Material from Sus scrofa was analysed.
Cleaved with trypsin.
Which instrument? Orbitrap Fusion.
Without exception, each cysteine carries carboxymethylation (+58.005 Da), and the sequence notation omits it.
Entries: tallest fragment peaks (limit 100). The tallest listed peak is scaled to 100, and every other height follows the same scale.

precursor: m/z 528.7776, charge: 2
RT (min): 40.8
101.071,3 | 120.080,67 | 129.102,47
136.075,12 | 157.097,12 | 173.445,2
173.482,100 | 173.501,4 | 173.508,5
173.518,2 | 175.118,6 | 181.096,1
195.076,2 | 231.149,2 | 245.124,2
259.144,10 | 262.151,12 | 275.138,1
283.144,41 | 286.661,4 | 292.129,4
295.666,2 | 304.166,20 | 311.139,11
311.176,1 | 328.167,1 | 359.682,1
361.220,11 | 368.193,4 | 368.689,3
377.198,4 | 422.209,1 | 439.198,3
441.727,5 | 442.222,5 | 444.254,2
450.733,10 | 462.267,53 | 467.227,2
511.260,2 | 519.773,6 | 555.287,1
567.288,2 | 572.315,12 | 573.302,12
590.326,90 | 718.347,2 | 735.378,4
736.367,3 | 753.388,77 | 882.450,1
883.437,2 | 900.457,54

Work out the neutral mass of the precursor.
Mass (neutral) 1055.541 Da, computed as (m/z − 1.00728) × 2.

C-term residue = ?
That is arginine (R).

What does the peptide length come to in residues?
The peptide has 9 residues.

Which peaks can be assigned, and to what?
imm. Q at 101.071; imm. F at 120.080; a2 at 129.102; imm. Y at 136.075; b2 at 157.097; y1 at 175.118; y2-NH3 at 245.124; y2 at 262.151; internal-FY-CO at 283.144; y5-H2O(2+) at 286.661; internal-YQ at 292.129; y5(2+) at 295.666; b3 at 304.166; internal-FY at 311.139; y3 at 361.220; y6-H2O(2+) at 368.193; y6-NH3(2+) at 368.689; y6(2+) at 377.198; internal-FYQ at 439.198; y7-H2O(2+) at 441.727; y7-NH3(2+) at 442.222; y4-H2O at 444.254; y7(2+) at 450.733; y4 at 462.267; b4 at 467.227; p-H2O(2+) at 519.773; y5-H2O at 572.315; y5-NH3 at 573.302; y5 at 590.326; y6-H2O at 735.378; y6-NH3 at 736.367; y6 at 753.388; y7-NH3 at 883.437; y7 at 900.457

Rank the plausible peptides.
GVFYQTVSR
Confidence: 99%

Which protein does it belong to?
Collagen alpha-1(VI) chain (A0A480QX91), residues 1136 to 1144 (other genes whose proteins hold it: 6).

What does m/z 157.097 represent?
The peak at m/z 157.097 is assigned to b2, which represents the first 2 residues (GV), charge 1+.

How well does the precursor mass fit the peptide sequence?
+0.6 ppm, based on a calculated m/z of 528.7773.